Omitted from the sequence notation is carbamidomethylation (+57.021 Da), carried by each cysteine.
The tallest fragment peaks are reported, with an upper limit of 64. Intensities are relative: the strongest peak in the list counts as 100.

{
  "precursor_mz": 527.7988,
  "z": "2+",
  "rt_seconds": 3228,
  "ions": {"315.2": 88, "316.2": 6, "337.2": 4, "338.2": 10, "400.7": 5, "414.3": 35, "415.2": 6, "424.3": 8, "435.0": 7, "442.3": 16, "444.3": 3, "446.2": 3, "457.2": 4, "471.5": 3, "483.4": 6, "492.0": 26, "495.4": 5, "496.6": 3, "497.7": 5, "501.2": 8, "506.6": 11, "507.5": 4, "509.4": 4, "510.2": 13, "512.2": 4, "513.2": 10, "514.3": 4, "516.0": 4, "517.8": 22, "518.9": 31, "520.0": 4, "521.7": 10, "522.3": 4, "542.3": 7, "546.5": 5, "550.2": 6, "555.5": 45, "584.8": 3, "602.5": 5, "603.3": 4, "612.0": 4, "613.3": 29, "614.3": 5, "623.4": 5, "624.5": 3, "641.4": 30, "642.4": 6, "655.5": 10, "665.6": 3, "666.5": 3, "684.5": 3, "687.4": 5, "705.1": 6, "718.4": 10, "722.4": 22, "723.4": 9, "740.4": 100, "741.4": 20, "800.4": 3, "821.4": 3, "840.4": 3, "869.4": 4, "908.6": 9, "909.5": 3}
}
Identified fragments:
315.2  y3
414.3  y4
542.3  y5
613.3  y6
684.5  y7
741.4  y8
442.3  b5
513.2  b6
641.4  b7
740.4  b8
908.6  b10
424.3  b5-H2O
495.4  b6-H2O
623.4  b7-H2O
722.4  b8-H2O
518.9  precursor-H2O++
415.2  y4 13C
514.3  b6 13C
614.3  y6 13C
642.4  b7 13C
909.5  b10 13C
Sequence: LTVGAAQVPAQ, near certain
Mods: none | Chemical formula: C46H79N13O15 | Monoisotopic mass: 1053.5819 Da | Cleavages seen: 7 of 10 | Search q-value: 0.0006 | Residues the ladder does not order: L1-V3, P9-A10

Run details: Sample source (organism): Homo sapiens. Conditions of this sample: method: Orbitrap Fusion Lumos, trypsin digest, CID. Proteins were proteolysed with trypsin. Fragmented using CID. MS2 resolution: low (0.5 m/z tolerance).